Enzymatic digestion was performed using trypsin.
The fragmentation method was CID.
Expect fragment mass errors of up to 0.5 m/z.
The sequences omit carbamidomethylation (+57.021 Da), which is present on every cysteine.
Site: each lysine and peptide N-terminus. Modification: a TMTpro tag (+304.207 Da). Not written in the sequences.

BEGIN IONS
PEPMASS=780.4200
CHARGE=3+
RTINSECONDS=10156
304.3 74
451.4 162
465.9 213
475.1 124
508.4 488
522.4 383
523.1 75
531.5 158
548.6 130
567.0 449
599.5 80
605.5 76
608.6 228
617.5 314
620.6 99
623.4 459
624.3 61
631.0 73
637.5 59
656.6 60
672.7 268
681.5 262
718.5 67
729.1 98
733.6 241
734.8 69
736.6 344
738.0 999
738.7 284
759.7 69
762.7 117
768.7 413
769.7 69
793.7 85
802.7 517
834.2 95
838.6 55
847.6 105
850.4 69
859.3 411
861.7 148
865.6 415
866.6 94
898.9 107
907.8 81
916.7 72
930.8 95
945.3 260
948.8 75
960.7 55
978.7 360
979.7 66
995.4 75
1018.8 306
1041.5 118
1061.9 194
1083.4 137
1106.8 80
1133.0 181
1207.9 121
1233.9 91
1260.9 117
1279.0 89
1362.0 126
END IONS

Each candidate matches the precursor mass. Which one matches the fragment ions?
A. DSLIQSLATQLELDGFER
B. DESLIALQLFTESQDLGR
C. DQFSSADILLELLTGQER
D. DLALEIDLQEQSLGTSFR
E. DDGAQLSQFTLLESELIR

A, sequence DSLIQSLATQLELDGFER. The counts of b and y ions that match are 20 for A, 1 for B, 4 for C, 2 for D and 5 for E.

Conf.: 0.99
Ions assigned: 304.3 y2, 451.4 y3, 475.1 b6²⁺, 508.4 y4, 531.5 b7²⁺, 567.0 b8²⁺, 605.5 y5-H2O, 608.6 b9-H2O²⁺, 617.5 b9²⁺, 620.6 b3, 623.4 y5, 624.3 y5+i, 631.0 y11-H2O²⁺, 672.7 b10-H2O²⁺, 681.5 b10²⁺, 718.5 y6-H2O, 729.1 b11-H2O²⁺, 733.6 b4, 734.8 b4+i, 736.6 y6, 738.0 b11²⁺, 793.7 b12-H2O²⁺, 802.7 b12²⁺, 847.6 y7-H2O, 850.4 b13-H2O²⁺, 859.3 b13²⁺, 861.7 b5, 865.6 y7, 866.6 y7+i, 907.8 b14-H2O²⁺, 916.7 b14²⁺, 945.3 b15²⁺, 948.8 b6, 978.7 y8, 979.7 y8+i, 1018.8 b16²⁺, 1061.9 b7, 1083.4 b17²⁺, 1106.8 y9, 1133.0 b8, 1207.9 y10, 1233.9 b9, 1279.0 y11, 1362.0 b10